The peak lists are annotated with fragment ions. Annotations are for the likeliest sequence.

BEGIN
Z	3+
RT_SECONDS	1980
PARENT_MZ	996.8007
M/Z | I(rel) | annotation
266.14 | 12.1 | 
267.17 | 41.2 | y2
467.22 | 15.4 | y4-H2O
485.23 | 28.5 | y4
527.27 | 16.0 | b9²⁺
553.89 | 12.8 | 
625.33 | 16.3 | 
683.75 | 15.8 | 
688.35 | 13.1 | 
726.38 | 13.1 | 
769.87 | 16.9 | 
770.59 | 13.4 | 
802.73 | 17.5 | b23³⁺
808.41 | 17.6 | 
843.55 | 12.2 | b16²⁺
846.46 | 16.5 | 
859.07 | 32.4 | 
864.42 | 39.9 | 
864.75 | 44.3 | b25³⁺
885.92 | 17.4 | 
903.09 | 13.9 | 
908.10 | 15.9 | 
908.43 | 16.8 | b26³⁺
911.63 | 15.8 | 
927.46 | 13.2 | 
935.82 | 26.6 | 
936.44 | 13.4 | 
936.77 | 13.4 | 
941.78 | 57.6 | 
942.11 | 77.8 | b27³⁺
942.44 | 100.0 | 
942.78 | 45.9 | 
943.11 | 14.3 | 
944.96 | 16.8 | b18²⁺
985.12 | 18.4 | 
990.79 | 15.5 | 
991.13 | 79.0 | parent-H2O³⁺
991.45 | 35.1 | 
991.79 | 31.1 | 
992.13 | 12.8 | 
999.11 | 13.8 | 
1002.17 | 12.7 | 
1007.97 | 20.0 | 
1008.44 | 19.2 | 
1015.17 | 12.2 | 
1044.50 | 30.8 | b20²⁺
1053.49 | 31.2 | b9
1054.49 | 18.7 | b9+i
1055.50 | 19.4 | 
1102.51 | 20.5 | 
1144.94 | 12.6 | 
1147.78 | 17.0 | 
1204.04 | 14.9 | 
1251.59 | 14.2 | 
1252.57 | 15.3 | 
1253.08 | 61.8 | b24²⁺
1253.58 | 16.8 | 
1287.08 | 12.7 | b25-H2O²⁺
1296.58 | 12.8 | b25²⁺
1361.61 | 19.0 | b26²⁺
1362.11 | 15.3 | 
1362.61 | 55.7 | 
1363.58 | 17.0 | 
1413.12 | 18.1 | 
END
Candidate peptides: {"KKFGNSEFDPPGPNVATTTVSDDVSMTF": "fairly high, 90%"}
Chemical formula: C131H198N32O46S
Calculated monoisotopic mass: 2987.3859 Da
Mass error: -1.9 ppm
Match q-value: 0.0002
Observed mass: 2987.380 Da
Order not shown by the fragments: K1-D9, P10-A16, T19-V20, S21-D23

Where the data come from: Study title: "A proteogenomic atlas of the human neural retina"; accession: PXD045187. Sample species: Homo sapiens. The sample: material: neural retina; clinical group: healthy (no visual impairment). Digestion was done with chymotrypsin. The data come from timsTOF Pro 2. Fragments were measured at unit resolution, so match them within 0.5 m/z.